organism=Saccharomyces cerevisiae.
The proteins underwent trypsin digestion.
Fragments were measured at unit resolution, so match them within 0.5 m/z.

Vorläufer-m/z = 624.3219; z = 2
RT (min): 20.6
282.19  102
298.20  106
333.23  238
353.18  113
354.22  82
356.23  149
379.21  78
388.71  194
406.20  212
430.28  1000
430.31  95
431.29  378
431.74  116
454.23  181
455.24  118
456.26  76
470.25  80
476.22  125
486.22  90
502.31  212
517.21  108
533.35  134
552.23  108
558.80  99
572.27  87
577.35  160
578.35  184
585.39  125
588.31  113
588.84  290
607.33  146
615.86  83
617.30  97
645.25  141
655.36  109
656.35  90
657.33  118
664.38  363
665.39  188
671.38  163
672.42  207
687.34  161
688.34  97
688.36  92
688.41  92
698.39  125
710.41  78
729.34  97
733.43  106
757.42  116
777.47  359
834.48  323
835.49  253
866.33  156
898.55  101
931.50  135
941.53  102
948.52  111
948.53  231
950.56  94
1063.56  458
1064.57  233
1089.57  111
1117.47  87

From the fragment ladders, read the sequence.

With m/z 624.3219 and charge 2+, the precursor has a neutral mass of 1246.629 Da.

Reading the y ions from the C-terminus, with water plus a proton (19.018) as the start:
y2 333.23: +314.21 = perhaps K/Q + W (order unknown)
y3 430.28: +97.05 = P
y4 577.35: +147.07 = F
y5 664.38: +87.03 = S
y6 777.47: +113.09 = L/I
y7 834.48: +57.01 = G
y8 948.53: +114.05 = N
y9 1063.56: +115.03 = D
Step from the final y ion to the whole peptide (MH+): 184.08 = perhaps A + L/I, or P + S (order unknown)

That gives {184.08}DNGLSFP{314.21}; these steps do not settle the rest. Mass does not tell L from I, so L stands for either.

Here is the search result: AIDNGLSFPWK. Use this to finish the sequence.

184.08 = AI (calculated 184.121)
314.21 = WK (calculated 314.174)
Its calculated mass is 1246.635 Da, and the precursor gives 1246.629.

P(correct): 0.99
Fragment assignments:
- 282.19: b3-H2O
- 333.23: y2
- 430.28: y3
- 454.23: b5-NH3
- 577.35: y4
- 588.84: y10²⁺
- 664.38: y5
- 665.39: y5 M+1
- 671.38: b7
- 777.47: y6
- 834.48: y7
- 931.50: y8-NH3
- 948.53: y8
- 1063.56: y9
- 1064.57: y9 M+1